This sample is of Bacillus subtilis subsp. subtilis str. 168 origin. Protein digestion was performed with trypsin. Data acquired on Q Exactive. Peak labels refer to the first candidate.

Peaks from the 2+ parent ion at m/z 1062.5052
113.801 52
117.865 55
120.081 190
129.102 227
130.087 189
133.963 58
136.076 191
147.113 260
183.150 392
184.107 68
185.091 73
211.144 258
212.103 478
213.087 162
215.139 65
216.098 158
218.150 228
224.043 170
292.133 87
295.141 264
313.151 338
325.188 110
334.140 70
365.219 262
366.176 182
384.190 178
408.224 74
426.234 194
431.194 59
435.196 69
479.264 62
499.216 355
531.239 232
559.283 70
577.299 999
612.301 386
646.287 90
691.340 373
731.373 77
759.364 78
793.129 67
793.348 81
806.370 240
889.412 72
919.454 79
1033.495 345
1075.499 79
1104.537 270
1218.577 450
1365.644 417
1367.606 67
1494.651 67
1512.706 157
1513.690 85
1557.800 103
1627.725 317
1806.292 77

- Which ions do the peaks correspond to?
  y1 (147.113); y2 (218.150); y3 (365.219); y5 (577.299); y6 (691.340); y7 (806.370); y8 (919.454); y9 (1033.495); y10 (1104.537); y11 (1218.577); y12 (1365.644); y13 (1512.706); b2 (211.144); b3 (325.188); b4 (426.234); b6 (612.301); b7 (759.364); y1-H2O (129.102); y1-NH3 (130.087); y5-H2O (559.283); b4-H2O (408.224); b5-H2O (479.264); b8-NH3 (889.412); a2 (183.150); a7 (731.373); int PN-CO (184.107); int PD-CO (185.091); int PN (212.103); int PD (213.087); int NT (216.098); int PNT-H2O (295.141); int PNT (313.151); int ADF (334.140); int PNTA (384.190); int PDFA (431.194); int PNTAD (499.216); int PNTADF (646.287); Imm-F (120.081)

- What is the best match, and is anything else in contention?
    LPNTADFFNANLDNPDFAK, 99%

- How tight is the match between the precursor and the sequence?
  theoretical_mz=1062.5053; error=-0.1 ppm.

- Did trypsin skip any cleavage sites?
  None present.

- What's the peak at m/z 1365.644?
  The peak at m/z 1365.644 belongs to y12, i.e. the last 12 residues (FNANLDNPDFAK), charge 1+.